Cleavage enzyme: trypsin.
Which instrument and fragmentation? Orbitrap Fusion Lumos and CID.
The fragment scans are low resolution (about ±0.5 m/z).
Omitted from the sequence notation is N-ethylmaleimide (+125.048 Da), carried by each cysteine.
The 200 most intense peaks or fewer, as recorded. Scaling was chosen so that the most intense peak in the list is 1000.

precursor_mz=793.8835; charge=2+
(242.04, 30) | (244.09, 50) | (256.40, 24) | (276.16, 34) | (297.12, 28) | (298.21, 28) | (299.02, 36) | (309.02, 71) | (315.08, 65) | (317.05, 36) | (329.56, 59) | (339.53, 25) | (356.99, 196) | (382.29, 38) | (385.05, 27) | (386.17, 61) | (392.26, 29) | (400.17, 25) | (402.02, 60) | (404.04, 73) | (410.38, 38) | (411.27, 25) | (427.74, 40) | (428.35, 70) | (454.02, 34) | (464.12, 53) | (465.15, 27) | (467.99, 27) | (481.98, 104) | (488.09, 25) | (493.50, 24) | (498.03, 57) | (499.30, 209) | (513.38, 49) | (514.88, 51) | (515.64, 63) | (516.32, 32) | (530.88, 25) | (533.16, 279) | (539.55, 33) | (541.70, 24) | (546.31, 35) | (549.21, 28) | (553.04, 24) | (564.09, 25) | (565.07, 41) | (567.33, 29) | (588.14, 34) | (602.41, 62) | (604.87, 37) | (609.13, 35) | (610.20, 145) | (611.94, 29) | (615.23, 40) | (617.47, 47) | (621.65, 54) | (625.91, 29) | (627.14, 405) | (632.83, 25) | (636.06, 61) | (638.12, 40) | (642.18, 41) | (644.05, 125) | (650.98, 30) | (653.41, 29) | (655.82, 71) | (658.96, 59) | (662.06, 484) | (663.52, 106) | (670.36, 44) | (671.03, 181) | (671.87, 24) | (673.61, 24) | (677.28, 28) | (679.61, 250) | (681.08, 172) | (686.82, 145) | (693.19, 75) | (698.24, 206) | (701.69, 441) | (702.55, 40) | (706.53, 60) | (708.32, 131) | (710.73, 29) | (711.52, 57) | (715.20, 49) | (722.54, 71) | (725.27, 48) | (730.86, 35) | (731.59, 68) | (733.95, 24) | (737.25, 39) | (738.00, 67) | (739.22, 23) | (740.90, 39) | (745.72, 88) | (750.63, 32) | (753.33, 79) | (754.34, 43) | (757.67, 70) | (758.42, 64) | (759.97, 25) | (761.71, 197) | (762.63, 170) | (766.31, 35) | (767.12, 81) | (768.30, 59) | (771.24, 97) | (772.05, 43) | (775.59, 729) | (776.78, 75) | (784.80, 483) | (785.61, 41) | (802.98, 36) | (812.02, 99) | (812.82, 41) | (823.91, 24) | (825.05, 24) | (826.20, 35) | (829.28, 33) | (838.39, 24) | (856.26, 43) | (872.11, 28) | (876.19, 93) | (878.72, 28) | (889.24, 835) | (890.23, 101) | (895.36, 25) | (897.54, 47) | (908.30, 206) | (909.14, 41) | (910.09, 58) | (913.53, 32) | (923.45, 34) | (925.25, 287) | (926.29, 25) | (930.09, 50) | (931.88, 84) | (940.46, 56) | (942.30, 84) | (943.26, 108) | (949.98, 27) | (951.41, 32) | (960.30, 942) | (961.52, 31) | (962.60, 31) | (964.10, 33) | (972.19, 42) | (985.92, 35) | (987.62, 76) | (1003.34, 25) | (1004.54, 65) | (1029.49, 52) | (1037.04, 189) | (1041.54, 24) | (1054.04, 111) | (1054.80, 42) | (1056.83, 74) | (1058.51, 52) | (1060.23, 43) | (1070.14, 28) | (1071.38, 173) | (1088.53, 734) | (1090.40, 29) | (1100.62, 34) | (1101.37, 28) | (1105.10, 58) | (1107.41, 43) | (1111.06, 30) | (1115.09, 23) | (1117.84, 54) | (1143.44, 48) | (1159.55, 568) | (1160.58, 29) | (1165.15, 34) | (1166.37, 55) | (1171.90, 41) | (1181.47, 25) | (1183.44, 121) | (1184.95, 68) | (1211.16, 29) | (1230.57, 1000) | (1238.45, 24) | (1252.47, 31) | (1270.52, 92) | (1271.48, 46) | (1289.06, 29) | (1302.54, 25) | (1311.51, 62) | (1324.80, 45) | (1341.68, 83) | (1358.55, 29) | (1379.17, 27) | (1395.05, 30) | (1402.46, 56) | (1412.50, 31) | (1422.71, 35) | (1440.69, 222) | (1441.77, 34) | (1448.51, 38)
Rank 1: ALNEAQANIEEQEK
Match confidence: confident, 99%
Calculated monoisotopic mass: 1585.7584 Da | Precursor mass error: -3.7 ppm | Share of listed intensity explained: 47% | Cleavages seen: 12 of 13 | Residues whose order the peaks leave open: A1-L2
Peak labels:
mz,ion
276.16,y2
299.02,b3
400.17,a4
404.04,y3
481.98,b5-NH3
499.30,b5
533.16,y4
610.20,b6-NH3
627.14,b6
662.06,y5
698.24,b7
701.69,y12²⁺
775.59,y6
776.78,y6 M+1
784.80,p-H2O²⁺
889.24,y7
890.23,y7 M+1
908.30,b9-NH3
909.14,b9-NH3 M+1
925.25,b9
926.29,b9 M+1
942.30,y8-H2O
943.26,y8-NH3
960.30,y8
1071.38,y9-NH3
1088.53,y9
1159.55,y10
1160.58,y10 M+1
1183.44,b11
1270.52,y11-H2O
1311.51,b12
1440.69,b13
1441.77,b13 M+1